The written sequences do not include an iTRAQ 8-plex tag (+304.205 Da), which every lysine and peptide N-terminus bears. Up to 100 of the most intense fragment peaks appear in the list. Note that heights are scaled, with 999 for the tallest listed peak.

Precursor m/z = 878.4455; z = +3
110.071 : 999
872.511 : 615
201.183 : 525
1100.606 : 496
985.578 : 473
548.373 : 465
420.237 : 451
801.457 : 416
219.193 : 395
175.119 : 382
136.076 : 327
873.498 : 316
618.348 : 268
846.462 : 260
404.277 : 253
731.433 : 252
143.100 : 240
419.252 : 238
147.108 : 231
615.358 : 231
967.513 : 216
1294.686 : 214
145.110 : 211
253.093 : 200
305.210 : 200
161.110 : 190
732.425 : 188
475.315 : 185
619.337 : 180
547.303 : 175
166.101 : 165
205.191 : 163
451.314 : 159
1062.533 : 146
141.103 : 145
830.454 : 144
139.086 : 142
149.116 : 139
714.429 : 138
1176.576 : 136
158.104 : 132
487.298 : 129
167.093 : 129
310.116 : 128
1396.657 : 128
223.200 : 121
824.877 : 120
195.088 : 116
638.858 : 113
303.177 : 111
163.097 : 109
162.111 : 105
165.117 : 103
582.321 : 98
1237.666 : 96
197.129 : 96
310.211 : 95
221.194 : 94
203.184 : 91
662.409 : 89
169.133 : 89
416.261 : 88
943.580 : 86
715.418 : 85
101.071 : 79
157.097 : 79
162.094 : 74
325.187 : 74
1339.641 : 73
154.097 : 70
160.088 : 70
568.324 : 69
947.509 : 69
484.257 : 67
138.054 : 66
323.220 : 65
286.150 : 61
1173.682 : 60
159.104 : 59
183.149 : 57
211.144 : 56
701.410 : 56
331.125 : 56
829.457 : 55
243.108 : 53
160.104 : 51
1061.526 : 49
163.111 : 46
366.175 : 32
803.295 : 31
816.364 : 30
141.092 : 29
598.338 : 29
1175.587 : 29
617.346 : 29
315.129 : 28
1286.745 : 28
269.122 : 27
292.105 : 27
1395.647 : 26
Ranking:
- NQALN(+0.98)TDNYGHDLASVQALQR: high, 95%
Mods: deamidation on N5; Backbone bonds with an ion: 18 of 20; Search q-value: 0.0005; Species: Acanthochromis polyacanthus; Neutral mass: 2632.315 Da
Peak annotations:
- 110.071: H immonium
- 1100.606: y10
- 985.578: y9
- 801.457: y7
- 175.119: y1
- 136.076: Y immonium
- 618.348: b3
- 846.462: b5
- 731.433: b4
- 419.252: b1
- 615.358: y5
- 1294.686: y12
- 253.093: internal HD
- 305.210: whole tag
- 619.337: y11++
- 1062.533: b7
- 714.429: y6
- 1176.576: b8
- 487.298: y4
- 167.093: internal GH-CO
- 310.116: internal GHD
- 1396.657: b10
- 824.877: b12++
- 195.088: internal GH
- 303.177: y2
- 1237.666: y11
- 416.261: y3
- 101.071: Q immonium
- 1339.641: b9
- 947.509: b6
- 286.150: y2-NH3
- 331.125: internal TDN
- 366.175: internal HDL
- 816.364: b12-NH3++

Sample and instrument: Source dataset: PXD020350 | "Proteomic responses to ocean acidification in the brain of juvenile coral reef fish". The material is from Acanthochromis polyacanthus. Experimental condition: material: whole brain; time: juvenile, 5 weeks old; extract: protein, tryptic peptides, SCX fractionated; mixed channels: control and elevated CO2 (short-term, long-term, inter-generational) for sensitive and tolerant parental phenotypes. Peptides were generated by digestion with trypsin. Acquired on Q Exactive HF.